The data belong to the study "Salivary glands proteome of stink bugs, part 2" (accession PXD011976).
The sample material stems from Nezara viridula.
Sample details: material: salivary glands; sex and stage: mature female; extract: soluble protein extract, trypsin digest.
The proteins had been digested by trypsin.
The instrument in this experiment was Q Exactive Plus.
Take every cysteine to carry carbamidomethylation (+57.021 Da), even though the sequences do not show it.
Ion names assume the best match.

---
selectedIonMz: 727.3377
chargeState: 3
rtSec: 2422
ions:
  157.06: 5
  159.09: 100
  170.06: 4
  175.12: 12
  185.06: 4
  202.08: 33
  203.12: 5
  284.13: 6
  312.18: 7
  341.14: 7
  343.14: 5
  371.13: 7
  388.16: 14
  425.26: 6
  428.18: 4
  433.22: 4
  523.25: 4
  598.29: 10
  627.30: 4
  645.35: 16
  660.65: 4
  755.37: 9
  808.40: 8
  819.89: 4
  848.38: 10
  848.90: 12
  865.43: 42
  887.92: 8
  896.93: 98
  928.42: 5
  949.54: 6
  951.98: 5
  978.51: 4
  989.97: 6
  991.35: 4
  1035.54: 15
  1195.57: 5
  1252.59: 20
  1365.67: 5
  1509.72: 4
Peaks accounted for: 175.12 is y1 +R; 312.18 is y2 +H; 425.26 is y3 +L; 645.35 is y5 +GY; 865.43 is y7 +GY; 433.22 is y7^2; 978.51 is y8 +I; 1035.54 is y9 +G; 1195.57 is y10 +C; 598.29 is y10^2; 1252.59 is y11 +G; 1365.67 is y12 +L; 1509.72 is y14 +GS; 755.37 is y14^2; 819.89 is y15^2 +E; 896.93 is y17^2 +PG; 989.97 is y18^2 +W; 202.08 is b2 +SN; 388.16 is b3 +W; 928.42 is b9; 887.92 is y17-H2O^2; 185.06 is b2-NH3; 371.13 is b3-NH3; 341.14 is internal PGEG; 428.18 is internal PGEGS; 159.09 is immonium W
Leading candidate: SNWPGEGSLGCGIGYGYLHR
How sure: 99%
Mods: only the fixed ones; Theoretical neutral mass: 2178.9905 Da; Precursor error: +0.3 ppm; Explained intensity: 85%; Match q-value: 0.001; Protein: PDZ GRASP-type domain-containing protein (NEZAVI_LOCUS12214, A0A9P0MT65); Taxon: Nezara viridula; Specificity: one end was not made by the enzyme; Order taken from the database: S1-N2, P4-G5, G7-S8, G14-Y15, G16-Y17